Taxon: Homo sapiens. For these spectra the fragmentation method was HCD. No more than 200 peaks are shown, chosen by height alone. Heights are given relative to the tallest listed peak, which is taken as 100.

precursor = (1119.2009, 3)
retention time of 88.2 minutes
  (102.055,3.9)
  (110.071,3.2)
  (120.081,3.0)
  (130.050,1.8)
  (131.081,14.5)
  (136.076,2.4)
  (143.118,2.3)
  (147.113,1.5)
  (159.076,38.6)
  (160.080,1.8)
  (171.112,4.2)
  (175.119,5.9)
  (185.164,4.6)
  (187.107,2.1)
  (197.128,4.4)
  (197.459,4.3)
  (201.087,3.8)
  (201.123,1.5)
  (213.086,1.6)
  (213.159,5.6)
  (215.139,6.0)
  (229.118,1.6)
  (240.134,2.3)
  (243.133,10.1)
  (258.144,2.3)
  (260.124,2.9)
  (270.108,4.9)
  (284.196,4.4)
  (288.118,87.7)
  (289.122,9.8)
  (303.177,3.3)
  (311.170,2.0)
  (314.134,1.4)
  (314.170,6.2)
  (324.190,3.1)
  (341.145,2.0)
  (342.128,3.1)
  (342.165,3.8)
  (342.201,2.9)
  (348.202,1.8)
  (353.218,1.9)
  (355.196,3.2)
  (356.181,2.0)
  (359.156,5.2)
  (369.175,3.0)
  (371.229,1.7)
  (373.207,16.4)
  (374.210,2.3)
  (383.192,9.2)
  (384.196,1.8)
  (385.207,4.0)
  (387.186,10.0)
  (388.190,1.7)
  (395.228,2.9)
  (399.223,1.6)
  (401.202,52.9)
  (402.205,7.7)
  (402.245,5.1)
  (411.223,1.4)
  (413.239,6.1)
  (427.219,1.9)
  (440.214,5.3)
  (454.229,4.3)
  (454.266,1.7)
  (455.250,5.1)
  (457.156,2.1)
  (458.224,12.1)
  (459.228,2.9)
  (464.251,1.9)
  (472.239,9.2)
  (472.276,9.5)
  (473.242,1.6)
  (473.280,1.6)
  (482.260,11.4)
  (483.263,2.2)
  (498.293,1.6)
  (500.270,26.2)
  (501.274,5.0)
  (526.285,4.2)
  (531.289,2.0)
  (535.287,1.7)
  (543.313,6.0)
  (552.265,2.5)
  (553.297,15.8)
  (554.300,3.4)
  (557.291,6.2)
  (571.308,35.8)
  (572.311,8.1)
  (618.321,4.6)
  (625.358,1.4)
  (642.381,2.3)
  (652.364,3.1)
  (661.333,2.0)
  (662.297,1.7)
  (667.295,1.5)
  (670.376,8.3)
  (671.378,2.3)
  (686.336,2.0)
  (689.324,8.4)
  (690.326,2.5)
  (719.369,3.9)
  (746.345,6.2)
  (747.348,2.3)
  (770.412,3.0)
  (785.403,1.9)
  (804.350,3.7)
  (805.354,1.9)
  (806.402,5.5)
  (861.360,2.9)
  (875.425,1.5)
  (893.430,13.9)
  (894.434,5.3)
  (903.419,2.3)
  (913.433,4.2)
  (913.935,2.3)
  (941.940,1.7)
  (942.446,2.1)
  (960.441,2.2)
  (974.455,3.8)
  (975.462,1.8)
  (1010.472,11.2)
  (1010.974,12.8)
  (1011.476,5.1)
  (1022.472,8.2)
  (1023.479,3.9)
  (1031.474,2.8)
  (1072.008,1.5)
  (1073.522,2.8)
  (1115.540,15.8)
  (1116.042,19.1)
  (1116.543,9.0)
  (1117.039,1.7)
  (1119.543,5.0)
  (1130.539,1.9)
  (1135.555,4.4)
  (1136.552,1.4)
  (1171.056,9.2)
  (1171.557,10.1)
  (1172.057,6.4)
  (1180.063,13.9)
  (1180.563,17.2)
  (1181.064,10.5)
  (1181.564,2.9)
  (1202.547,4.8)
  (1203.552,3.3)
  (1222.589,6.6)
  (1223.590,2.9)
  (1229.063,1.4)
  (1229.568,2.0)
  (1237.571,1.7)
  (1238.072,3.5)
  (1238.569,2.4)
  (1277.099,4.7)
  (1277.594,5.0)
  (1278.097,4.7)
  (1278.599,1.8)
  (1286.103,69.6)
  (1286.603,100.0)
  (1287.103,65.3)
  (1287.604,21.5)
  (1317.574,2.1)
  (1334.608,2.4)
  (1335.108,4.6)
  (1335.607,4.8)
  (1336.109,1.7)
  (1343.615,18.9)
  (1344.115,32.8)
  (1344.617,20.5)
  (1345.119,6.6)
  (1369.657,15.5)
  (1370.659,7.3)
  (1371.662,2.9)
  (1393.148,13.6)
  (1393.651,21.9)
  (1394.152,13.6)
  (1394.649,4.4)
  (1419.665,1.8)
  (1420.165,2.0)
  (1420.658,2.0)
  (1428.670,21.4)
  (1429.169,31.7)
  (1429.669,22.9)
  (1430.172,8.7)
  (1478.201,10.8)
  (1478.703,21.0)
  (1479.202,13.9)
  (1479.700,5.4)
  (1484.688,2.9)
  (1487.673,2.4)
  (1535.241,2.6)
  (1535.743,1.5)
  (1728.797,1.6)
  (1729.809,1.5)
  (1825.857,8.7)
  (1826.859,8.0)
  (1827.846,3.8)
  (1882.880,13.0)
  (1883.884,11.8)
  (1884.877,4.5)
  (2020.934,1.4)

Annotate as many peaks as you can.
175.12 y1 +R; 303.18 y2 +Q; 402.25 y3 +V; 531.29 y4 +E; 618.32 y5 +S; 719.37 y6 +T; 806.40 y7 +S; 893.43 y8 +S; 1022.47 y9 +E; 1135.56 y10 +L; 1222.59 y11 +S; 1369.66 y12 +F; 1484.69 y13 +D; 1728.80 y15 +PF; 1825.86 y16 +P; 913.43 y16^2; 1882.88 y17 +G; 941.94 y17^2; 1010.47 y18^2 +H; 1115.54 y20^2 +PI; 1180.06 y21^2 +E; 1237.57 y22^2 +D; 1286.10 y23^2 +P; 1343.62 y24^2 +D; 1393.15 y25^2 +V; 1428.67 y26^2 +A; 1478.20 y27^2 +V; 159.08 b2 +SA; 288.12 b3 +E; 401.20 b4 +I; 500.27 b5 +V; 571.31 b6 +A; 670.38 b7 +V; 785.40 b8 +D; 875.43 y8-H2O; 1171.06 y21-H2O^2; 1229.06 y22-NH3^2; 1277.10 y23-H2O^2; 1334.61 y24-H2O^2; 1335.11 y24-NH3^2; 1419.67 y26-H2O^2; 270.11 b3-H2O; 383.19 b4-H2O; 482.26 b5-H2O; 553.30 b6-H2O; 652.36 b7-H2O; 131.08 a2; 260.12 a3; 373.21 a4; 472.28 a5; 543.31 a6; 642.38 a7; 143.12 internal VA-CO; 171.11 internal VA; 185.16 internal IV-CO; 201.09 internal AE; 201.12 internal SL; 213.09 internal DP; 213.16 internal IV; 215.14 internal EI-CO; 229.12 internal EV; 243.13 internal EI; 284.20 internal IVA; 314.17 internal AEI; 324.19 internal EIV-H2O; 342.13 internal PDE; 342.20 internal EIV; 348.20 internal PIH; 385.21 internal VAVD; 413.24 internal AEIV; 457.16 internal DPDE; 552.27 internal PDEPI; 689.32 internal PDEPIH; 102.06 imm. E; 110.07 imm. H; 120.08 imm. F; 160.08 b2+i; 289.12 b3+i; 374.21 a4+i; 384.20 b4-H2O+i; 402.21 b4+i; 473.28 a5+i; 483.26 b5-H2O+i; 501.27 b5+i; 554.30 b6-H2O+i; 572.31 b6+i; 671.38 b7+i; 690.33 internal PDEPIH+i; 894.43 y8+i; 913.94 y16^2+i; 942.45 y17^2+i; 1010.97 y18^2+i; 1011.48 y18^2+2i; 1023.48 y9+i; 1116.04 y20^2+i; 1116.54 y20^2+2i; 1117.04 y20^2+3i; 1136.55 y10+i; 1171.56 y21-H2O^2+i; 1172.06 y21-H2O^2+2i; 1180.56 y21^2+i; 1181.06 y21^2+2i; 1181.56 y21^2+3i; 1223.59 y11+i; 1229.57 y22-NH3^2+i; 1238.07 y22^2+i; 1238.57 y22^2+2i; 1277.59 y23-H2O^2+i; 1278.10 y23-H2O^2+2i; 1278.60 y23-H2O^2+3i; 1286.60 y23^2+i; 1287.10 y23^2+2i; 1287.60 y23^2+3i; 1335.61 y24-NH3^2+i; 1336.11 y24-NH3^2+2i; 1344.12 y24^2+i; 1344.62 y24^2+2i; 1345.12 y24^2+3i; 1370.66 y12+i; 1371.66 y12+2i; 1393.65 y25^2+i; 1394.15 y25^2+2i; 1394.65 y25^2+3i; 1420.17 y26-H2O^2+i; 1420.66 y26-H2O^2+2i; 1429.17 y26^2+i; 1429.67 y26^2+2i; 1430.17 y26^2+3i; 1478.70 y27^2+i; 1479.20 y27^2+2i; 1479.70 y27^2+3i; 1729.81 y15+i; 1826.86 y16+i; 1883.88 y17+i; 1884.88 y17+2i

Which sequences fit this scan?
SAEIVAVDPDEPIHGPPFDFSLESSTSEVQR
Certainty: very high, 99%